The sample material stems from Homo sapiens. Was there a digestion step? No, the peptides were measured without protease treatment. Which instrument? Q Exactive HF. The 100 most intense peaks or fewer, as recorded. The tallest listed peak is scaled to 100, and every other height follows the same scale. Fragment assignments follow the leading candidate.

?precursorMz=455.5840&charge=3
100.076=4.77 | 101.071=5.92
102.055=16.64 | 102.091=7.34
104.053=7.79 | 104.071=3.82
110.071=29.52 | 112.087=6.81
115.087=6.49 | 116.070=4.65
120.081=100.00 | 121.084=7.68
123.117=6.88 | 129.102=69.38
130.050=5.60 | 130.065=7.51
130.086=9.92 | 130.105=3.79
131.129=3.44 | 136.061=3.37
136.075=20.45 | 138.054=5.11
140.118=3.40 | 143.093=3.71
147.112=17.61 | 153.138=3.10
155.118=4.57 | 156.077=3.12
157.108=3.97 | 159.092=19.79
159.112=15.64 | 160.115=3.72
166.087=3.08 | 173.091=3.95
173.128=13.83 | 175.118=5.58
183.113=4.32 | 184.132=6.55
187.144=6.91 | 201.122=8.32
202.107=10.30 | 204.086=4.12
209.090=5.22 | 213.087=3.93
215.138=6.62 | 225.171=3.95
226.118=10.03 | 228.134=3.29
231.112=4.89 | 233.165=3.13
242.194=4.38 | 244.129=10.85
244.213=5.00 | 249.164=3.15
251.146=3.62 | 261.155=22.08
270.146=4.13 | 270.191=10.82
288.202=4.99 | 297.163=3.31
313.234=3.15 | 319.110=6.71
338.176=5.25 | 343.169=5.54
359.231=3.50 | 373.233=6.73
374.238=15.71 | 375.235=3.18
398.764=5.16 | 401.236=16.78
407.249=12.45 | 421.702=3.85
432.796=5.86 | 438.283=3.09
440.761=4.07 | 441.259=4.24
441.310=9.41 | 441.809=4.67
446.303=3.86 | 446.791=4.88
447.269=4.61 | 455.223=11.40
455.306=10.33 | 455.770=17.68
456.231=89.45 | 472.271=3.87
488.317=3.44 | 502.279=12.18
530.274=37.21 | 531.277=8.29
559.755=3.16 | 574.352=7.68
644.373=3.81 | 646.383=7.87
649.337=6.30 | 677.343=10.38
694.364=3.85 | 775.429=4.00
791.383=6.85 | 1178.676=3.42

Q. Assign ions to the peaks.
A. y1+ +K (147.112); y2+ +N (261.155); y3+ +I (374.238); y5+ +SL (574.352); b2+ +RL (270.191); b3+ +M (401.236); b3++ (201.122); b4+ +E (530.274); b5+ +F (677.343); b6+ +N (791.383); y1-H2O+ (129.102); y1-NH3+ (130.086); y2-NH3+ (244.129); a2+ (242.194); a3+ (373.233); a4+ (502.279); Imm-E (102.055); Imm-M (104.053); Imm-R-NH3 (112.087); Imm-F (120.081); Imm-F isotope (121.084); b4+ isotope (531.277)

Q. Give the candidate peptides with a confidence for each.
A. RLMEFNSLINK
Reliability: high, 99%
Other contenders: -

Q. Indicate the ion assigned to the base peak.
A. The ion Imm-F gives the peak at m/z 120.081; it corresponds to the immonium ion of phenylalanine.